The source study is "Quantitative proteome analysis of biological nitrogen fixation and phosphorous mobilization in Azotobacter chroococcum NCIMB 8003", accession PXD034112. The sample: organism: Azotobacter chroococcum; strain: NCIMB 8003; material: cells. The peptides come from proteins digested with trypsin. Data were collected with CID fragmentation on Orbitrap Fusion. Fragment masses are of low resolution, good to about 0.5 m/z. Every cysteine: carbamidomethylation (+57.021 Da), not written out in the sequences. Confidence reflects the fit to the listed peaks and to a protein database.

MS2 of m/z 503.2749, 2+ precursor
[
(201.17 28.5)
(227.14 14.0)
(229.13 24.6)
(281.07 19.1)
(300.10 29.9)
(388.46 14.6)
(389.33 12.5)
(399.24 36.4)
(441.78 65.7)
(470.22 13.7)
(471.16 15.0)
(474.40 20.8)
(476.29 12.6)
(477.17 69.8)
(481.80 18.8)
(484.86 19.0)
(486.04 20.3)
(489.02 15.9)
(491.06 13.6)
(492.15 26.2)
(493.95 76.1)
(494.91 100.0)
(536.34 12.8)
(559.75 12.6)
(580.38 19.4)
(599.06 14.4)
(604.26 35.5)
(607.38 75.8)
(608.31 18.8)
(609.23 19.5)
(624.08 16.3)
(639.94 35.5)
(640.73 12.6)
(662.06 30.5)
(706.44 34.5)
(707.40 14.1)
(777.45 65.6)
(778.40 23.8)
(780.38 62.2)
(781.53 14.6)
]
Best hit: DIAVAEM[+15.9949]IK
Confidence: 98%
Molecular formula: C43H76N10O15S | Monoisotopic mass: 1004.5212 Da | Error: +13.9 ppm | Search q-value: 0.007 | Precursor neutral mass: 1004.535 Da | Residues the ladder does not order: D1-I2, E6-K9
Ion assignments:
201.17 a2
229.13 b2
300.10 b3
399.24 b4
470.22 b5
493.95 precursor-18^2
536.34 y4
607.38 y5
608.31 y5+i
706.44 y6
707.40 y6+i
777.45 y7
778.40 y7+i